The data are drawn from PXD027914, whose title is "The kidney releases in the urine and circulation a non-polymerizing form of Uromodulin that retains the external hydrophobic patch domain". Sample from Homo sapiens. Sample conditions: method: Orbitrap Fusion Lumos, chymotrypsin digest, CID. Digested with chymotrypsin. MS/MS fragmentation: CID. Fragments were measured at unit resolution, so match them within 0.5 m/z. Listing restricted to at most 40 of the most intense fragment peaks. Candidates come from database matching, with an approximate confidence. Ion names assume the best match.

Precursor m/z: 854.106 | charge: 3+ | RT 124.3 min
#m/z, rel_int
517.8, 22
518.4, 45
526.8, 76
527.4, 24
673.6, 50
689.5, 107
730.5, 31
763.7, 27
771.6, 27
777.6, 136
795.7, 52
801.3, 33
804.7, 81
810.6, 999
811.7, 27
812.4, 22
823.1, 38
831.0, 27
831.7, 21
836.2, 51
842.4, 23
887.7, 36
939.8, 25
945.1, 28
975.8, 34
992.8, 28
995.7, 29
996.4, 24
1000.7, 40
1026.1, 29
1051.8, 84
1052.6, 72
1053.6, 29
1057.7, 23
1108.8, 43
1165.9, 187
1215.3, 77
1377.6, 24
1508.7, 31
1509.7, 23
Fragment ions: 1508.7 is y14; 526.8 is b9++; 673.6 is b12++; 831.0 is b15++; 887.7 is b16++; 1051.8 is b19++; 1108.8 is b20++; 1165.9 is b21++; 810.6 is b22+++; 1509.7 is y14 M+1
Peptide call: NSNPELRQLPPVDAELDNVNNVL (confidence 99%)
Monoisotopic mass: 2559.2929 Da
Bond coverage: 8 of 22
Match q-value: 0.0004
From protein: Prominin-1 (PROM1, O43490)
Protein positions: 327-349
Taxon: Homo sapiens